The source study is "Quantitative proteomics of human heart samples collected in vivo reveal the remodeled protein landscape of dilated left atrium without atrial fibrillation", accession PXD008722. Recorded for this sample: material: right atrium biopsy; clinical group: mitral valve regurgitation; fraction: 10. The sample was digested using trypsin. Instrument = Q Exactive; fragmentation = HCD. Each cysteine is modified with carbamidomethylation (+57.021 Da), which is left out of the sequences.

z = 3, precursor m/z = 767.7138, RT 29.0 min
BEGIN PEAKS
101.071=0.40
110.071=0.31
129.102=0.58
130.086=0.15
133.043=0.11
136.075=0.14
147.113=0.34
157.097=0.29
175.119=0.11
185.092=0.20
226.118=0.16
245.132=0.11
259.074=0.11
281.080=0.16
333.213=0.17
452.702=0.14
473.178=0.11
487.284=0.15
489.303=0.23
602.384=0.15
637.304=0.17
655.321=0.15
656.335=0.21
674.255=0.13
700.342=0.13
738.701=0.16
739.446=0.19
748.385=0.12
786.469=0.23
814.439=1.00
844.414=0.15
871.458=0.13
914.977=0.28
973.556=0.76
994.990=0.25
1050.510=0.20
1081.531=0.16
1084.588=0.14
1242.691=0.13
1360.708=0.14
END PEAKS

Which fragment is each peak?
147.11 (y1 +K), 333.21 (y3 +SV), 489.30 (y5 +GV), 602.38 (y6 +I), 739.45 (y7 +H), 973.56 (y9 +PH), 487.28 (y9++), 1360.71 (y12 +CVQ), 814.44 (y15++ +PGL), 871.46 (y16++ +N), 914.98 (y17++ +S), 994.99 (y18++ +C), 738.70 (y20+++ +PQ), 185.09 (b2 +SP), 473.18 (b4 +QC), 674.26 (b6 +SN), 129.10 (y1-H2O), 130.09 (y1-NH3), 1084.59 (y10-NH3), 1050.51 (y19-NH3++), 157.10 (a2), 226.12 (internal-PQ), 655.32 (internal-PGLCVQ), 101.07 (Imm-Q), 110.07 (Imm-H), 133.04 (Imm-C(cam))

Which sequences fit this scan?
SPQCSNPGLCVQPHHIGVSVK (99%)